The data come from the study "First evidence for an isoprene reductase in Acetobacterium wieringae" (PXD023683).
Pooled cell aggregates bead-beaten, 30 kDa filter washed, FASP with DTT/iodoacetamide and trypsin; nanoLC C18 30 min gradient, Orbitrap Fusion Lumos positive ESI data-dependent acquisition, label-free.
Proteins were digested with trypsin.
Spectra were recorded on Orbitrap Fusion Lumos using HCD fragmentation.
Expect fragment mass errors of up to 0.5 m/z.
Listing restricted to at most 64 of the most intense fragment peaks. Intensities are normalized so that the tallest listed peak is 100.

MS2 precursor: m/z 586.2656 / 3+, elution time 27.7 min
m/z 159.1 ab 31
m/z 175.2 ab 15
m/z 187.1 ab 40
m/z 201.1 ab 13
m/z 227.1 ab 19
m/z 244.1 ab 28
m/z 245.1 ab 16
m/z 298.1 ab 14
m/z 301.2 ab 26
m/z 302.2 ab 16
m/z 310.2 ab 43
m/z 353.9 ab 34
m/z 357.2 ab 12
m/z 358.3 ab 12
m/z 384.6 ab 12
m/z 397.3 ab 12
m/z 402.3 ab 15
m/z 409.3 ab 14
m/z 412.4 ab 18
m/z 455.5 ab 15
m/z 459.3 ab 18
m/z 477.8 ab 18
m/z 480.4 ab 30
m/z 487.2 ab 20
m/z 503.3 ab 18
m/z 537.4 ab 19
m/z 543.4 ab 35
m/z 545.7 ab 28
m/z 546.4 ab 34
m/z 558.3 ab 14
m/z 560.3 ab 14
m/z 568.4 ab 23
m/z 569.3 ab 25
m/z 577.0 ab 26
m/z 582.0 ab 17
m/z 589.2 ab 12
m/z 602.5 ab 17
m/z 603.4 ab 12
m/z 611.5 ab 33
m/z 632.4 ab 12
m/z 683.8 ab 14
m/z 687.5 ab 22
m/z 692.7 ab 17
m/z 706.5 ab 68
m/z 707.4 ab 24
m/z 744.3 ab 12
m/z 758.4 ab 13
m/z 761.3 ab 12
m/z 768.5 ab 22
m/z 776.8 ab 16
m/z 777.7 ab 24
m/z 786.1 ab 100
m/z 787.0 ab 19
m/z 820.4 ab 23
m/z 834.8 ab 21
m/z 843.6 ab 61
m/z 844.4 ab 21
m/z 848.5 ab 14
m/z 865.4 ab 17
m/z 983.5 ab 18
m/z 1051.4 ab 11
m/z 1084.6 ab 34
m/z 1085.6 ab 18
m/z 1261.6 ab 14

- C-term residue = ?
  K, that is, lysine.

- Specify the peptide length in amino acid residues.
  The peptide is 15 residues long.

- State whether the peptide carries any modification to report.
  No, there is none to report.

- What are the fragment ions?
  310.2 y2
409.3 y3
480.4 y4
706.5 y6
353.9 y6++
820.4 y7
983.5 y8
1084.6 y9
611.5 y10++
786.1 y13++
843.6 y14++
187.1 b2
244.1 b3
1051.4 b9
602.5 y10-H2O++
159.1 a2
707.4 y6 M+1
1085.6 y9 M+1

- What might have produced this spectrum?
  * ADGEYHTYNPEAVYK (confidence 99%)

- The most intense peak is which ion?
  Identity of m/z 786.1: y13++ - the last 13 residues (GEYHTYNPEAVYK), charge 2+.

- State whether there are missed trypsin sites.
  Zero.

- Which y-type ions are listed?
  y2, y3, y4, y6, y7, y8, y9, y10, y13 and y14.